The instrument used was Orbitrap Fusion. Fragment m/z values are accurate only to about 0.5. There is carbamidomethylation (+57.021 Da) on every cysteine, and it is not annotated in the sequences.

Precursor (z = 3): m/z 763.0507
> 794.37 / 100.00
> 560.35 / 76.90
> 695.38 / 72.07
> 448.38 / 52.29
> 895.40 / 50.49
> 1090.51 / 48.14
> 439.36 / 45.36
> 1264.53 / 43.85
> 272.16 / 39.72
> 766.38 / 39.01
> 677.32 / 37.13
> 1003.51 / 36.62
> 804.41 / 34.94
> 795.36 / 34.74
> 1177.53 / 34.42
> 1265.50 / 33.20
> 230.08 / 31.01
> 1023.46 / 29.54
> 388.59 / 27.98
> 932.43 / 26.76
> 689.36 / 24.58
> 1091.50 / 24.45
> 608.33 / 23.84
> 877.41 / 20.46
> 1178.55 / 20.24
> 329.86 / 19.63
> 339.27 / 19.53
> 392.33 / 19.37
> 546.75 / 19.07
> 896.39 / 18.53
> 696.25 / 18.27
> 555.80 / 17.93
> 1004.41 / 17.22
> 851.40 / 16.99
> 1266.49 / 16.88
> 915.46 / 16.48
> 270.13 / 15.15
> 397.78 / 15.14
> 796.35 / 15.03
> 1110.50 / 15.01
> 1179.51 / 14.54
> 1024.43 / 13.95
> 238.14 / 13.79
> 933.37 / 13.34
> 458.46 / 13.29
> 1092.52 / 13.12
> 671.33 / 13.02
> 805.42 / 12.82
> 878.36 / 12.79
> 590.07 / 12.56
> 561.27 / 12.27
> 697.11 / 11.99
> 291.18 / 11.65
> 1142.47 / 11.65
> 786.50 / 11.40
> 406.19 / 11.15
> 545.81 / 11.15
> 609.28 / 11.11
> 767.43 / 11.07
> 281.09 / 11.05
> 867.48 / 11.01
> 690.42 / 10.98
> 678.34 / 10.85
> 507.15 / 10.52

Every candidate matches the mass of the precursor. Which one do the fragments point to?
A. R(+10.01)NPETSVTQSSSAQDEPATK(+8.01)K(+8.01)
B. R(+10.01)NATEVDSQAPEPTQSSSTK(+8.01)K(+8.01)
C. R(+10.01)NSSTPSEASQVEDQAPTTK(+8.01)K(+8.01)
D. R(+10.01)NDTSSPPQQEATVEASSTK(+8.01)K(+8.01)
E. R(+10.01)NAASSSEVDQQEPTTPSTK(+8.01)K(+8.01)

The answer is R(+10.01)NPETSVTQSSSAQDEPATK(+8.01)K(+8.01), option A.

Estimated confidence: very high
Fragment annotation: 291.18 is y_2, 392.33 is y_3, 560.35 is y_5, 689.36 is y_6, 804.41 is y_7, 932.43 is y_8, 1003.51 is y_9, 1090.51 is y_10, 545.81 is y_10++, 1177.53 is y_11, 1264.53 is y_12, 281.09 is b_2, 507.15 is b_4, 608.33 is b_5, 695.38 is b_6, 794.37 is b_7, 397.78 is b_7++, 895.40 is b_8, 448.38 is b_8++, 1023.46 is b_9, 1110.50 is b_10, 555.80 is b_10++, 671.33 is y_6-H2O, 915.46 is y_8-NH3, 677.32 is b_6-H2O, 877.41 is b_8-H2O, 546.75 is b_10-H2O++, 766.38 is a_7, 561.27 is y_5 isotope, 609.28 is b_5 isotope, 690.42 is y_6 isotope, 696.25 is b_6 isotope, 795.36 is b_7 isotope, 805.42 is y_7 isotope, 896.39 is b_8 isotope, 933.37 is y_8 isotope, 1004.41 is y_9 isotope, 1024.43 is b_9 isotope, 1091.50 is y_10 isotope, 1178.55 is y_11 isotope, 1265.50 is y_12 isotope